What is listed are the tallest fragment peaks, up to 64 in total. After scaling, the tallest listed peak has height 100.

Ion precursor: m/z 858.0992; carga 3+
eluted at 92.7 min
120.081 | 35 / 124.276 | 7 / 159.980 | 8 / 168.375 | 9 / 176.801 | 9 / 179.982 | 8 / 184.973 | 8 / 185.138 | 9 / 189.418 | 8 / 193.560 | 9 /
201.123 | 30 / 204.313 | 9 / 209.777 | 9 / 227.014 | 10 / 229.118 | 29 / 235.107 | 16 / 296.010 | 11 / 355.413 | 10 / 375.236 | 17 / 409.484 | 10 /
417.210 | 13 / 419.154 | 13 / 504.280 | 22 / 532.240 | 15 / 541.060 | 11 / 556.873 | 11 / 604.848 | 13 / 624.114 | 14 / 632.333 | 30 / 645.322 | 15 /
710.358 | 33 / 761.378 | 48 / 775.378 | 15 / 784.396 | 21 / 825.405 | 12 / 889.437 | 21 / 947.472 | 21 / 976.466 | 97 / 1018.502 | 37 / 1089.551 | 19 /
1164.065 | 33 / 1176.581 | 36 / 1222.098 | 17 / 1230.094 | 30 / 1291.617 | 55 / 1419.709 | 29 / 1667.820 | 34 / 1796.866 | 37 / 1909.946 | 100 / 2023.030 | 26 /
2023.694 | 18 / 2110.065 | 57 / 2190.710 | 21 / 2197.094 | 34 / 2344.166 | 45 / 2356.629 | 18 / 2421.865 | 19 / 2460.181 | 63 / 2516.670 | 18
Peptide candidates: {"IDFSSILETFKDSLSQEQEVTR": "99%"}
Modified residues: none
Monoisotopic mass: 2571.2704 Da
Precursor error: +2.1 ppm
Matched intensity: 68%
Cleavages seen: 18 of 21
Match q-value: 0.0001
Organism: Staphylococcus aureus
Fragment matches:
| m/z | ion |
|---|---|
| 120.081 | F immonium |
| 201.123 | a2 |
| 229.118 | b2 |
| 235.107 | int FS |
| 375.236 | y3 |
| 504.280 | y4 |
| 532.240 | b5-H2O |
| 632.333 | y5 |
| 645.322 | b6-H2O |
| 710.358 | y12++ |
| 761.378 | y6 |
| 775.378 | y13-NH3++ |
| 825.405 | y14-H2O++ |
| 889.437 | y7 |
| 976.466 | y8 |
| 1089.551 | y9 |
| 1164.065 | y20-NH3++ |
| 1176.581 | y10 |
| 1230.094 | y21++ |
| 1291.617 | y11 |
| 1419.709 | y12 |
| 1667.820 | y14 |
| 1796.866 | y15 |
| 1909.946 | y16 |
| 2023.030 | y17 |
| 2110.065 | y18 |
| 2197.094 | y19 |
| 2344.166 | y20 |

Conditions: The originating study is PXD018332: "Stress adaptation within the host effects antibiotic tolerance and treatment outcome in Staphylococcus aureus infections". Sample: Staphylococcus aureus. Proteolytic enzyme: trypsin. Measured on Q Exactive.